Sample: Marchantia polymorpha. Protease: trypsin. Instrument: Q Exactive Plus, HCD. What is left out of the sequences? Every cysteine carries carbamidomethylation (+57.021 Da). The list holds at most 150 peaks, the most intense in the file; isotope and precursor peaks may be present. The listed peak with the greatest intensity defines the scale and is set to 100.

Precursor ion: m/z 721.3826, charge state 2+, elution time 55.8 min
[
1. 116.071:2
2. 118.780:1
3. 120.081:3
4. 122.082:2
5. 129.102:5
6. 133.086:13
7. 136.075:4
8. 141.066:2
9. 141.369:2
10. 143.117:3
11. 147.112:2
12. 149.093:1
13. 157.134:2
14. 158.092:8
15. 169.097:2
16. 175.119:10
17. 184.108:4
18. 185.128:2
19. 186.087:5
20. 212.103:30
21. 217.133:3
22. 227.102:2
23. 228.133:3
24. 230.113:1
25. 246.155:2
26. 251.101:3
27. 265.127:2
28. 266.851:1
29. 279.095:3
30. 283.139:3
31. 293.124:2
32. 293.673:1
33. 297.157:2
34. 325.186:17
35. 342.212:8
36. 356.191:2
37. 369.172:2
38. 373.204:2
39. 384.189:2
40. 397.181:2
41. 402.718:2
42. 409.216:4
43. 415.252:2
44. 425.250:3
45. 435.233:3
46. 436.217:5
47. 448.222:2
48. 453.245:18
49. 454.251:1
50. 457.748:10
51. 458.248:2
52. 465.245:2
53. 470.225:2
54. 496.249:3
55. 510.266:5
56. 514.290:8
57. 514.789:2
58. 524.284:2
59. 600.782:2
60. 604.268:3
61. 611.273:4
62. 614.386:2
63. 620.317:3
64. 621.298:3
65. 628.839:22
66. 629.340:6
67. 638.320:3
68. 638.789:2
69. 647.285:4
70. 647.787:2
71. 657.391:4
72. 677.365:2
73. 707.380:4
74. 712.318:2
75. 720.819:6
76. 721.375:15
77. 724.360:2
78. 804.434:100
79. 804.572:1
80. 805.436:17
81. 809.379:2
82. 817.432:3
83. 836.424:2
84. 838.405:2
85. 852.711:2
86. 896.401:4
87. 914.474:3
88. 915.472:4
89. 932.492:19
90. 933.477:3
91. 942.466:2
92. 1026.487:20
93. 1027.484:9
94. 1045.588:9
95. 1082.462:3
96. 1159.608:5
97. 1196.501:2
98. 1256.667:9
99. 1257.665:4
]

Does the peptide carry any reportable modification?
No modification to report.

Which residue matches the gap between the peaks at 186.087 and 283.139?
The gap amounts to 97.052; the matching residue is proline (P) at residue mass 97.053.

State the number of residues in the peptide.
Peptide length = 14 residues.

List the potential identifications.
NAPNLQPGAAVYAR
Estimated confidence: almost certain, 99%
Also possible: none in contention

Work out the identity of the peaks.
136.075 immonium Y
158.092 a(2)
169.097 int(AP)
175.119 y(1)
184.108 int(PN-28)
186.087 b(2)
212.103 int(PN)
228.133 int(NL)
246.155 y(2)
265.127 b(3)-18
283.139 b(3)
297.157 int(PGAA)
325.186 int(PNL)
356.191 int(NLQ)
397.181 b(4)
402.718 y(8)^2
409.216 y(3)
453.245 int(PNLQ)
454.251 int(PNLQ) M+1
510.266 b(5)
620.317 b(6)-18
621.298 b(6)-17
628.839 y(12)^2
629.340 y(12)^2 M+1
638.320 b(6)
707.380 y(7)
721.375 p^2
804.434 y(8)
805.436 y(8) M+1
915.472 y(9)-17
932.492 y(9)
1159.608 y(11)
1256.667 y(12)
1257.665 y(12) M+1

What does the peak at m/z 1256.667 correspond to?
m/z 1256.667 is identified as y(12), representing the last 12 residues (PNLQPGAAVYAR), charge 1+.